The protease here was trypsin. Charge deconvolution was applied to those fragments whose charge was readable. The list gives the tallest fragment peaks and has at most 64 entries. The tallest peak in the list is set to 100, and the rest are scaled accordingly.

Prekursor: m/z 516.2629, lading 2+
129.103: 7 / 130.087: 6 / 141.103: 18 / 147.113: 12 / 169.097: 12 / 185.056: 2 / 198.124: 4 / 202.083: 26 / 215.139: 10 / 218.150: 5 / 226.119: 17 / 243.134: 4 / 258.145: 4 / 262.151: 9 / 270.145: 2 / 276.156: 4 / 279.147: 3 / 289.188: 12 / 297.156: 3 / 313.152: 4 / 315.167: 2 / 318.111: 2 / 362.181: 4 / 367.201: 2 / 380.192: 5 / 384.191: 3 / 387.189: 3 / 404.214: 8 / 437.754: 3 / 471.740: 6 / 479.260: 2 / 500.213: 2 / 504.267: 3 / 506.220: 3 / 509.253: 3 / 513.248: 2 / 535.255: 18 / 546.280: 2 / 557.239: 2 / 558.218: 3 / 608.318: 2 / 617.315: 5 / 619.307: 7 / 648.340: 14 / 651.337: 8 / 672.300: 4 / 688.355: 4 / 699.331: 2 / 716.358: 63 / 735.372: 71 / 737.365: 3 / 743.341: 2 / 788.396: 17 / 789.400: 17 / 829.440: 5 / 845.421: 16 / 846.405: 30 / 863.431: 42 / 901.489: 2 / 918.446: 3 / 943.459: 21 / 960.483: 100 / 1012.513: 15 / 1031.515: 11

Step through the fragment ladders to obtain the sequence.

The precursor at m/z 516.2629, charge 2+, has a neutral mass of 1030.511 Da.

y series, reading in from the C-terminus, initial value water plus a proton (19.018):
y1 147.113: +128.095 = K
y2 218.150: +71.037 = A
y3 289.188: +71.038 = A
y4 404.214: +115.026 = D
y5 535.255: +131.041 = M
y6 648.340: +113.085 = L/I
y7 735.372: +87.032 = S
y8 863.431: +128.059 = Q
y9 960.483: +97.052 = P
The whole peptide (MH+) lies 71.04 above the last y ion, matching A

b series, reading in from the N-terminus, initial value a proton (1.007):
b2 169.097: +168.090 = a gap that fits A + P (order open)
b3 297.156: +128.059 = Q
b4 384.191: +87.035 = S
b? 743.341: +359.150 = residues not identified by this step
End of the b ladder to MH+ - H2O: 270.17 = residues not identified by this step

Peptide: APQSIMDAAK | calculated mass: 1030.512 Da. Telling L from I takes more than these masses.

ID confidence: 0.99
What each peak is: y1+ (147.113) | y2+ (218.150) | y3+ (289.188) | y4+ (404.214) | y5+ (535.255) | y6+ (648.340) | y7+ (735.372) | y8+ (863.431) | y9+ (960.483) | b2+ (169.097) | b3+ (297.156) | b4+ (384.191) | b7+ (743.341) | y1-H2O+ (129.103) | y1-NH3+ (130.087) | y4-NH3+ (387.189) | y8-H2O+ (845.421) | y8-NH3+ (846.405) | y9-NH3+ (943.459) | y9-H2O++ (471.740) | b3-H2O+ (279.147) | b5-H2O+ (479.260) | a2+ (141.103) | precursor+ (1031.515) | int(PQ-CO) (198.124) | int(PQ) (226.119) | int(PQS) (313.152) | int(MDA) (318.111) | int(PQSIMD) (672.300)